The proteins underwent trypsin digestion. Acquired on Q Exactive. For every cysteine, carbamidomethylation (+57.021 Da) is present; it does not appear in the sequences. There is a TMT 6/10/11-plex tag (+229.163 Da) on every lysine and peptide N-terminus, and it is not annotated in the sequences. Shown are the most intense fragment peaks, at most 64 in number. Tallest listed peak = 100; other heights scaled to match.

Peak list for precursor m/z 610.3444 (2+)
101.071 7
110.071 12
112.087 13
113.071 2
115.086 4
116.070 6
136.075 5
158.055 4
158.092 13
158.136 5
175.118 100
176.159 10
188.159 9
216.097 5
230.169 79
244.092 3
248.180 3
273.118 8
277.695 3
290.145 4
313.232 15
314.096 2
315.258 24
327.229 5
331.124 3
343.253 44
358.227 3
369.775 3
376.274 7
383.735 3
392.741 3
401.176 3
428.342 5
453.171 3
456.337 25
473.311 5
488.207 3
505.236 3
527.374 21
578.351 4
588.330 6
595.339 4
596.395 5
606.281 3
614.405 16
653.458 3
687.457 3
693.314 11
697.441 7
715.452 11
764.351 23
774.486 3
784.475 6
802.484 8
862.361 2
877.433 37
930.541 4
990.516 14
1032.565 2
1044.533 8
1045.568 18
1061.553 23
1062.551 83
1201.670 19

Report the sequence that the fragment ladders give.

Neutral precursor mass: 1218.674 Da, from m/z 610.3444 at charge 2+.

y ions, from the C-terminus, starting at water plus a proton (19.018):
y1 175.118: +156.100 = R
y2 290.145: +115.027 = D
y4 505.236: +215.091 = a gap that could be N + T, or Q + S
y5 606.281: +101.045 = T
y6 693.314: +87.033 = S
y7 764.351: +71.037 = A
y8 877.433: +113.082 = L/I
Whole peptide (MH+) minus the last y ion: 342.25 = L/I with the terminal +229.16

b-ion series, N-terminus onward, starting at 1.007 (a proton):
b1 343.253: +342.246 = L/I with the terminal +229.16
b2 456.337: +113.084 = L/I
b3 527.374: +71.037 = A
b4 614.405: +87.031 = S
b5 715.452: +101.047 = T
b6 802.484: +87.032 = S
b7 930.541: +128.057 = Q
b8 1045.568: +115.027 = D
From the last b ion to the whole peptide (MH+, less water): 156.10 = R

So the match is LLASTSQDR, and its mass works out to 1218.677 Da. Telling L from I takes more than these masses.

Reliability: confident
Assignments:
101.071  imm Q
112.087  imm R-17
158.092  y1-17
175.118  y1
216.097  internal SQ
230.169  cleaved tag
244.092  internal QD
273.118  y2-17
290.145  y2
315.258  a1
331.124  internal SQD
343.253  b1
401.176  y3-17
428.342  a2
456.337  b2
488.207  y4-17
505.236  y4
527.374  b3
596.395  b4-18
606.281  y5
614.405  b4
687.457  a5
693.314  y6
697.441  b5-18
715.452  b5
764.351  y7
774.486  a6
784.475  b6-18
802.484  b6
877.433  y8
930.541  b7
1045.568  b8